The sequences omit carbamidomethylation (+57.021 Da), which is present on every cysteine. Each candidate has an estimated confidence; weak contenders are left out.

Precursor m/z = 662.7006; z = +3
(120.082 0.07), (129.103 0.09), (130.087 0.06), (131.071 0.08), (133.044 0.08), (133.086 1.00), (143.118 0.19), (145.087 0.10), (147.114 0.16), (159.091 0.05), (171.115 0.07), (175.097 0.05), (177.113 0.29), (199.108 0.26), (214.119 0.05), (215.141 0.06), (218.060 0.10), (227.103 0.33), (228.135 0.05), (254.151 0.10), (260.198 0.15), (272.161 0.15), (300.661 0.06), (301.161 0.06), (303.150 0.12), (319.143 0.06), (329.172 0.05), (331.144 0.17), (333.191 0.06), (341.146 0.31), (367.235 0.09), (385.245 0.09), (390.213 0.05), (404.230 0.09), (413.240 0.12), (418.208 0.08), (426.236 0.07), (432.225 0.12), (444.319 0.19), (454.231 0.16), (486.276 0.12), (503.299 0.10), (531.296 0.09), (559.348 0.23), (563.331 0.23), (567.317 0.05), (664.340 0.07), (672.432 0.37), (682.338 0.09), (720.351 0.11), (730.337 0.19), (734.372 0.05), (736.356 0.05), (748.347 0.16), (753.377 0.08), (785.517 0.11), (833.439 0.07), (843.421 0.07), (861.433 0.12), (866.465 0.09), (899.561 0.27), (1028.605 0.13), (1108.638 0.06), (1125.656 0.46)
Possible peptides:
1. VGGFGLCGIPENLIDALLK, very high
Formula: C90H148N22O26S; Precursor error: +7.2 ppm; Intensity explained: 52%; Bond coverage: 13 of 18; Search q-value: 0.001; Source protein: Succinyl-CoA:3-ketoacid coenzyme A transferase 1, mitochondrial (OXCT1, P55809); Observed mass: 1985.080 Da; Termini: one end was not made by the enzyme; Residues whose order the peaks leave open: V1-G3, F4-G5, C7-G8, A16-L17
Assignments:
(120.082 0.07) (immonium F), (129.103 0.09) (a2), (130.087 0.06) (y1-NH3), (131.071 0.08) (?), (133.044 0.08) (immonium C(cam)), (133.086 1.00) (?), (143.118 0.19) (?), (145.087 0.10) (?), (147.114 0.16) (y1), (159.091 0.05) (?), (171.115 0.07) (?), (175.097 0.05) (?), (177.113 0.29) (?), (199.108 0.26) (?), (214.119 0.05) (b3), (215.141 0.06) (?), (218.060 0.10) (?), (227.103 0.33) (?), (228.135 0.05) (?), (254.151 0.10) (?), (260.198 0.15) (y2), (272.161 0.15) (?), (300.661 0.06) (?), (301.161 0.06) (?), (303.150 0.12) (?), (319.143 0.06) (int GGFG), (329.172 0.05) (?), (331.144 0.17) (int GLC), (333.191 0.06) (?), (341.146 0.31) (int PEN), (367.235 0.09) (?), (385.245 0.09) (?), (390.213 0.05) (a5), (404.230 0.09) (?), (413.240 0.12) (int LIDA), (418.208 0.08) (b5), (426.236 0.07) (?), (432.225 0.12) (?), (444.319 0.19) (y4), (454.231 0.16) (int IPEN), (486.276 0.12) (?), (503.299 0.10) (a6), (531.296 0.09) (b6), (559.348 0.23) (y5), (563.331 0.23) (y10^2), (567.317 0.05) (int PENLI), (664.340 0.07) (?), (672.432 0.37) (y6), (682.338 0.09) (?), (720.351 0.11) (a8), (730.337 0.19) (b8-H2O), (734.372 0.05) (?), (736.356 0.05) (?), (748.347 0.16) (b8), (753.377 0.08) (?), (785.517 0.11) (y7), (833.439 0.07) (a9), (843.421 0.07) (b9-H2O), (861.433 0.12) (b9), (866.465 0.09) (?), (899.561 0.27) (y8), (1028.605 0.13) (y9), (1108.638 0.06) (y10-NH3), (1125.656 0.46) (y10)

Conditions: The sample was prepared from Homo sapiens. Flag immunoprecipitation from Huh7 cells, Flag peptide elution, SDS-PAGE with Coomassie staining, band excision, TCEP reduction, iodoacetamide alkylation, in-gel trypsin digestion; LC-MS/MS on Q Exactive HF-X. The sample: strain: Huh7; material: cells; extract: Flag immunoprecipitate, in-gel trypsin digest. Proteins were proteolysed with trypsin. Instrument = Q Exactive HF-X; fragmentation = HCD.